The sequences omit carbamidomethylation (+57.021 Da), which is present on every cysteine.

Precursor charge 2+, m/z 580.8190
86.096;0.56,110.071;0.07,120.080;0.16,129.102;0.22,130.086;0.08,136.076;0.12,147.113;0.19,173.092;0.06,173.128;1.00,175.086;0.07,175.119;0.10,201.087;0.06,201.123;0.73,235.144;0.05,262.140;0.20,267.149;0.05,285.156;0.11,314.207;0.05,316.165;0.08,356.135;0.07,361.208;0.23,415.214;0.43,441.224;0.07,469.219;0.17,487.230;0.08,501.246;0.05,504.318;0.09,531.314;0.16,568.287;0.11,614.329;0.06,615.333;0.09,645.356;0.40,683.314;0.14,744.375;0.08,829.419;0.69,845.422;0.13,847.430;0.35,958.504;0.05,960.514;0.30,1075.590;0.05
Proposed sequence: SLIW(+15.99)NGIVDK
Match confidence: 90%
Modifications: oxidation on W4; Elemental formula: C53H85N13O16; Mass error: -0.2 ppm; Share of listed intensity explained: 75%; Neutral mass: 1159.623 Da; Residues whose order the peaks leave open: S1-L2, G6-I7
Fragment assignments:
| m/z | ion |
|---|---|
| 173.128 | a2+ |
| 201.123 | b2+ |
| 829.419 | y7-H2O+ |
| 86.096 | immonium L/I |
| 415.214 | y7-H2O++ |
| 645.356 | y6+ |
| 847.430 | y7+ |
| 960.514 | y8+ |
| 361.208 | y3+ |
| 129.102 | y1-H2O+ |
| 262.140 | y2+ |
| 147.113 | y1+ |
| 531.314 | y5+ |
| 285.156 | internal NGI |
| 130.086 | y1-NH3+ |
| 316.165 | internal IW(+15.99) |
| 487.230 | internal IW(+15.99)NG |
| 314.207 | b3+ |

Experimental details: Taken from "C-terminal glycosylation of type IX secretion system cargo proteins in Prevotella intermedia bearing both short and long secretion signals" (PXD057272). The sample was prepared from Prevotella intermedia ATCC 25611 = DSM 20706. The sample: strain: ATCC 25611; medium: brain-heart infusion and tryptic soy broth with hemin, vitamin K and cysteine; time: 24 h growth. Proteolytic enzyme: trypsin. Measured on Orbitrap Fusion Lumos.